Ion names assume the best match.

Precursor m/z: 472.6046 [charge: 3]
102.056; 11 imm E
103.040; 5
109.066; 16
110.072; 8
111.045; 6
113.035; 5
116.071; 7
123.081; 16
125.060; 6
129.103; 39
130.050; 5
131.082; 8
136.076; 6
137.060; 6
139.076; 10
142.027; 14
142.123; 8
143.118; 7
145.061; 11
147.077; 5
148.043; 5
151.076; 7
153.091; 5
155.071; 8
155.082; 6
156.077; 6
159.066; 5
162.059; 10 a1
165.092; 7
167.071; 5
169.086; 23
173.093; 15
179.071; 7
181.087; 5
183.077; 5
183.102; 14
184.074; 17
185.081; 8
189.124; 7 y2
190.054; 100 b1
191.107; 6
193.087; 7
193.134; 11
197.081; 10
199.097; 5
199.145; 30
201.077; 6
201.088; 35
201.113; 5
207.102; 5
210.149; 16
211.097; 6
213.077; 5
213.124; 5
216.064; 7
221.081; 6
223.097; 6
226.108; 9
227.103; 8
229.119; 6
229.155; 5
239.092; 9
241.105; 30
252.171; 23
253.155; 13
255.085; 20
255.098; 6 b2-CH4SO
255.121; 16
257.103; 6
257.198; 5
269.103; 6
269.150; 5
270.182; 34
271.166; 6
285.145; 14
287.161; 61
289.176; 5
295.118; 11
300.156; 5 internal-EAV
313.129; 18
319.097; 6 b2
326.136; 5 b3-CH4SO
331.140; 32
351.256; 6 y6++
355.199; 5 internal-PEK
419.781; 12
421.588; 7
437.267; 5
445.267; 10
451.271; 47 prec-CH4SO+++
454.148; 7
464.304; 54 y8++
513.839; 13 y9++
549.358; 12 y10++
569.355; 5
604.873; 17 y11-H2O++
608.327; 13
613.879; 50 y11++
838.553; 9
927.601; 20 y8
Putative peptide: [+42.0106]-M[+15.9949]EAVPEKKKKVA
Match confidence: 0.99
PTMs: acetylation on the N-terminus and oxidation on M1; Formula: C62H110N16O19S; Theoretical neutral mass: 1414.7854 Da; Mass error: +4.6 ppm; Taxon: Mus musculus; Order taken from the database: P5-E6, V11-A12

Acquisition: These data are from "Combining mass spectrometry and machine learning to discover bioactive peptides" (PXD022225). Material from Mus musculus was analysed. Conditions of this sample: material: brain; strain: C57BL/KS; genotype: Lepr db/+; health: lean control; time: age 15 weeks. Digestion enzyme: none used. These are HCD spectra.